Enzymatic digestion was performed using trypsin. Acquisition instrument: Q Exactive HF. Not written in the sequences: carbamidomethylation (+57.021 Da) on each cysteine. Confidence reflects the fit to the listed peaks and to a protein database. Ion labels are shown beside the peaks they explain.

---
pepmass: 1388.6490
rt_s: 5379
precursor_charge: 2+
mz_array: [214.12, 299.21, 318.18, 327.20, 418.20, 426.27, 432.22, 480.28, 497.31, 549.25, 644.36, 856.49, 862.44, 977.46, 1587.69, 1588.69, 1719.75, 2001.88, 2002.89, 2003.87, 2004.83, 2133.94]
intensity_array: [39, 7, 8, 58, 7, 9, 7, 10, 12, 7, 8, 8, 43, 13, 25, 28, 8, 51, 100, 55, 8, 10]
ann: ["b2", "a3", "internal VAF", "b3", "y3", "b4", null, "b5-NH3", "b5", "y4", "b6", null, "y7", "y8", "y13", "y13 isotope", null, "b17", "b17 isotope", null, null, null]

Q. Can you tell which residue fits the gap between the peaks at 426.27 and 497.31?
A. Delta = 71.04; match: alanine (A) (residue mass 71.04).

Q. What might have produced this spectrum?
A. NVLVAFMPWMGYNFEDSILMNER - 0.99

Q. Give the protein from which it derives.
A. DNA-directed RNA polymerase subunit beta (rpoB, A0A1I7NCW8, Hyphomicrobium facile), residues 807 to 829; number of other genes with the same peptide: 1.

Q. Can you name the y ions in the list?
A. y3, y4, y7, y8 and y13.